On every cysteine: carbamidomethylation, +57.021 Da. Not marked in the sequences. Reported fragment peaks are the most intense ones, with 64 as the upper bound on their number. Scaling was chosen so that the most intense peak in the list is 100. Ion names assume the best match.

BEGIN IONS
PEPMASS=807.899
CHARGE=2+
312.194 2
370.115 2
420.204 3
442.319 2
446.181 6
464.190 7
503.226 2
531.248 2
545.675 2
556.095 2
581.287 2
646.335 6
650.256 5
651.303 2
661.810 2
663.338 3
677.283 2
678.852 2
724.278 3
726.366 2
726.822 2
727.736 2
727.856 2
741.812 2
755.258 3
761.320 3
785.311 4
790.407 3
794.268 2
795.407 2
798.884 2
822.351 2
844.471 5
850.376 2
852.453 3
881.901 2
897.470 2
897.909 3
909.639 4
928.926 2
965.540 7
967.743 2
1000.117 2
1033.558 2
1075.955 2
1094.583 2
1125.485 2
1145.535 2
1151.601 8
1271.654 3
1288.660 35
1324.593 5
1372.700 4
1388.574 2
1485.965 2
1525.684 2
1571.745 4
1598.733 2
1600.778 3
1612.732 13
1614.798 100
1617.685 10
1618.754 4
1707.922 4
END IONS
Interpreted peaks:
m/z 852.453: y7
m/z 965.540: y8 +L
m/z 1094.583: y9 +E
m/z 1151.601: y10 +G
m/z 1288.660: y11 +H
m/z 726.366: y12++ +Y
m/z 464.190: b3 +YYH
m/z 650.256: b5 +GE
m/z 850.376: b7 +LS
m/z 446.181: b3-H2O
m/z 661.810: b11-NH3++
m/z 798.884: precursor-H2O++
m/z 1614.798: precursor
Best hit: YYHGELSYLNVTR
Reliability: 99%
Close rivals: n/a
Mods: none | Molecular formula: C74H107N19O22 | Explained intensity: 55% | Bond coverage: 7 of 12 | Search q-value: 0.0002 | Observed mass: 1613.783 Da | Order not fixed by the main ion series: Y8-R13

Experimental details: Sample species: Mus musculus. Sample details: material: sperm from caudal epididymis; time: 8 weeks old; multiplexed genotypes: Tmem232 knockout and wild type. Cleaved with trypsin. The instrument was timsTOF Pro. The peak lists were processed by MaxQuant, which moves fragments of known charge to their 1+ m/z.